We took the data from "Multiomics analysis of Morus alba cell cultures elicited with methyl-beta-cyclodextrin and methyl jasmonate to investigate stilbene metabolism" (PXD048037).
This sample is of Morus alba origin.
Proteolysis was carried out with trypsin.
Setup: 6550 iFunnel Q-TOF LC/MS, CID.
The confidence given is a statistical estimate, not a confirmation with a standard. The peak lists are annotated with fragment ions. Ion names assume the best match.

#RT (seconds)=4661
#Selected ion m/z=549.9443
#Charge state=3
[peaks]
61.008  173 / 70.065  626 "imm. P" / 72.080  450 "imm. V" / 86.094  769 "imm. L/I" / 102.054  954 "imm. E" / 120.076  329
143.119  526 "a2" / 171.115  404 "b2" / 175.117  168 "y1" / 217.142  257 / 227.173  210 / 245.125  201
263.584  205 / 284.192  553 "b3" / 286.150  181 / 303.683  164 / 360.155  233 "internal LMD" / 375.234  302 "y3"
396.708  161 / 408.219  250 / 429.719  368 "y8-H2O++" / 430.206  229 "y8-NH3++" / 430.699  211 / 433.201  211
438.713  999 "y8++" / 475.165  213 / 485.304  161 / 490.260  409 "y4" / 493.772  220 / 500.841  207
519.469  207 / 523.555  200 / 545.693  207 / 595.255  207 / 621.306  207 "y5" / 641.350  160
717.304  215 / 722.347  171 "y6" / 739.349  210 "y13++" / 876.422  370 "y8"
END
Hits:
#1 AVLMDLEPGTMDSIR - leaning, 65%
#2 AVLMDLEPGTMDSLR - doubtful, 30%
I/L variants: identical fragment masses.